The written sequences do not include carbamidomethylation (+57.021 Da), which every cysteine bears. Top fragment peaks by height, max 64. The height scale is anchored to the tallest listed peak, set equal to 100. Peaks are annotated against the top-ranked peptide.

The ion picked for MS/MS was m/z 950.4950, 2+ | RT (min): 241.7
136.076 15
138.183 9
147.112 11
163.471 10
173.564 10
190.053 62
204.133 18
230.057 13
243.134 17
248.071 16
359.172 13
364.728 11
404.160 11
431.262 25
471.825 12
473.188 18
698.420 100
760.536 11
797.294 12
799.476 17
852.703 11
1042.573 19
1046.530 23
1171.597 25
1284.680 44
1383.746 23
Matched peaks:
147.112,y1 +K
204.133,y2 +G
431.262,y4 +NL
698.420,y7 +PGI
799.476,y8 +T
1171.597,y11 +ENE
1284.680,y12 +I
1383.746,y13 +V
230.057,internal SC-H2O
243.134,internal IE
248.071,internal SC
359.172,internal CVV
ID: GISCVVIENETPGINLGK - high, 99%
Elemental formula: C81H138N22O28S
Calculated mass: 1898.9772 Da
Intensity explained: 58%
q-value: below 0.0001
Precursor neutral mass: 1898.975 Da
Order taken from the database: G1-V5, E8-E10, P12-I14, N15-L16

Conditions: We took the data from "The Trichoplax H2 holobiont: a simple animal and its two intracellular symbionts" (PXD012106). Organism: Trichoplax sp. H2. Cleaved with trypsin. Instrument and fragmentation method: Q Exactive, HCD.